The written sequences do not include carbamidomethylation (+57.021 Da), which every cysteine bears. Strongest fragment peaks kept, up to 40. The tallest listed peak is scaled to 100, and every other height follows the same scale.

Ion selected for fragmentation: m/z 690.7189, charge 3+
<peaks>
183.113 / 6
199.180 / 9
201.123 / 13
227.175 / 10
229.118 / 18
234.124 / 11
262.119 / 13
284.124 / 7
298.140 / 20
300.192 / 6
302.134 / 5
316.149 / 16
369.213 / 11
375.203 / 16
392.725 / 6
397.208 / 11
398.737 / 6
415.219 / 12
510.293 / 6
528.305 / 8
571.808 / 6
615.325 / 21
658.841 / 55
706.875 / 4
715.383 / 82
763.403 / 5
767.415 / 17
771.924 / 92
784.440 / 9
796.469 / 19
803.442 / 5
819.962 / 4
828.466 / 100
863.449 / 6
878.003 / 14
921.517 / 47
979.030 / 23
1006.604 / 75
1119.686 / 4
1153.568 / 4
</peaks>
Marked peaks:
mz,ion
784.44,y7
392.73,y7^2
571.81,y10^2
615.33,y11^2
658.84,y12^2
715.38,y13^2
771.92,y14^2
828.47,y15^2
878.00,y16^2
921.52,y17^2
979.03,y18^2
229.12,b2
316.15,b3
415.22,b4
528.31,b5
767.42,y7-17
706.88,y13-17^2
298.14,b3-18
397.21,b4-18
510.29,b5-18
201.12,a2
199.18,internal LL-28
227.18,internal LL
284.12,internal DSV-18
300.19,internal SVL
302.13,internal DSV
Peptide matches:
1. LDSVLLLSSMNLPGGELRR | 99%
Precursor mass error: +2.2 ppm | Bonds covered: 10 of 18 | From protein: Exosome complex component RRP4 (EXOSC2, Q13868) | Taxon: Homo sapiens | Observed mass: 2069.135 Da | Order taken from the database: M10-L12, P13-R19

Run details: Sample source (organism): Homo sapiens. The proteins had been digested by trypsin. Fragmentation was done with HCD.